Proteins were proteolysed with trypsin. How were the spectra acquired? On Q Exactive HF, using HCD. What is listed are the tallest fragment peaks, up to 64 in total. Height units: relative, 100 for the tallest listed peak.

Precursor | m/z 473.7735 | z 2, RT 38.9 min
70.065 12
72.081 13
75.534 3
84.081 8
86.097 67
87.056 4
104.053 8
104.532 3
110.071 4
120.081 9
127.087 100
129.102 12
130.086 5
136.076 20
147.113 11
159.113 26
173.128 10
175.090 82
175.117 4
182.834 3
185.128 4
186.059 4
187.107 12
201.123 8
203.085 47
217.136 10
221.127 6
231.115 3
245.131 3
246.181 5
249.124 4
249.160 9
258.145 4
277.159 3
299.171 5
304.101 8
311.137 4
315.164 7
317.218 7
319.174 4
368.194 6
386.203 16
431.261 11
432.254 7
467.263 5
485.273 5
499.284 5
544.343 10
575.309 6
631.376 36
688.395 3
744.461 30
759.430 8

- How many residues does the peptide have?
  A total of 9 residues.

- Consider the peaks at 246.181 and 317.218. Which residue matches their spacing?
  It works out to 71.037, which fits alanine (A) (residue mass 71.037).

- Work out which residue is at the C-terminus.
  It is lysine (K).

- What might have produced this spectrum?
  AMLSINAVK
Confidence: high
Other contenders: none close

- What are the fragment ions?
  * 175.090 = a2
* 86.097 = imm(L/I)
* 203.085 = b2
* 631.376 = y6
* 744.461 = y7
* 386.203 = internal-SINA
* 72.081 = imm(V)
* 129.102 = y1-H2O
* 431.261 = y4
* 147.113 = y1
* 217.136 = internal-ML-CO
* 544.343 = y5
* 173.128 = internal-LS-CO
* 104.053 = imm(M)
* 201.123 = internal-LS
* 84.081 = imm(K-NH3)
* 315.164 = internal-SIN
* 317.218 = y3
* 299.171 = internal-INA
* 130.086 = y1-NH3
* 246.181 = y2
* 87.056 = imm(N)
* 245.131 = internal-ML